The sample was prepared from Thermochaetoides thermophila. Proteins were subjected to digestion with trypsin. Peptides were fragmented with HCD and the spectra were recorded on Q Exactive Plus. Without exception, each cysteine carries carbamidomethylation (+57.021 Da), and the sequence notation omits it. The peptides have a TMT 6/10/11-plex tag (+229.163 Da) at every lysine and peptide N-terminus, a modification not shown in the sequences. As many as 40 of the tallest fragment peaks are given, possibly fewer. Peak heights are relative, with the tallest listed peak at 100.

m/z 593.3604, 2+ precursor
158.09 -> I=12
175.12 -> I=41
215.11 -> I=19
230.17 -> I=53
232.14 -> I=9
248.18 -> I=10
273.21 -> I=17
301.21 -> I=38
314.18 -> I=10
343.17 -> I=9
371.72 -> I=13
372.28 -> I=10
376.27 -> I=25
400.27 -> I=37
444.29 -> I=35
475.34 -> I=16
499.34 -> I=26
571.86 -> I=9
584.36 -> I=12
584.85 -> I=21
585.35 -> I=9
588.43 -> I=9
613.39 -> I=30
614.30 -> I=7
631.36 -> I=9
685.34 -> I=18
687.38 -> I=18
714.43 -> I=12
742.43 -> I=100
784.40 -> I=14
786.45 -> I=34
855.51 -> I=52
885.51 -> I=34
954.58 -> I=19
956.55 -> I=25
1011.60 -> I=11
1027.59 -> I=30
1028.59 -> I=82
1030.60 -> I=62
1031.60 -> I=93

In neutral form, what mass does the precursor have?
M = (m/z − 1.00728) × 2 = 1184.706 Da.

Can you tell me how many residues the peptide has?
Length: 9 residues.

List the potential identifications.
AVVNELVGR
Estimated confidence: 99%

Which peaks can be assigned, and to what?
| m/z | ion |
|---|---|
| 158.09 | y1-17 |
| 175.12 | y1 |
| 215.11 | y2-17 |
| 230.17 | whole tag |
| 232.14 | y2 |
| 273.21 | a1 |
| 301.21 | b1 |
| 314.18 | y3-17 |
| 372.28 | a2 |
| 400.27 | b2 |
| 444.29 | y4 |
| 499.34 | b3 |
| 584.36 | p-18^2+ |
| 613.39 | b4 |
| 687.38 | y6 |
| 714.43 | a5 |
| 742.43 | b5 |
| 786.45 | y7 |
| 855.51 | b6 |
| 885.51 | y8 |
| 954.58 | b7 |
| 1011.60 | b8 |

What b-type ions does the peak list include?
b1, b2, b3, b4, b5, b6, b7 and b8.

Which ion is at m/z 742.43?
Identity of m/z 742.43: b5 - the first 5 residues (AVVNE), charge 1+.

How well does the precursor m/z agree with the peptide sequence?
theoretical_mz=593.3613; error=-1.5 ppm.

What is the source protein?
Trehalose-6-phosphate synthase (CTHT_0019220, G0S308, Chaetomium thermophilum), residues 337 to 345.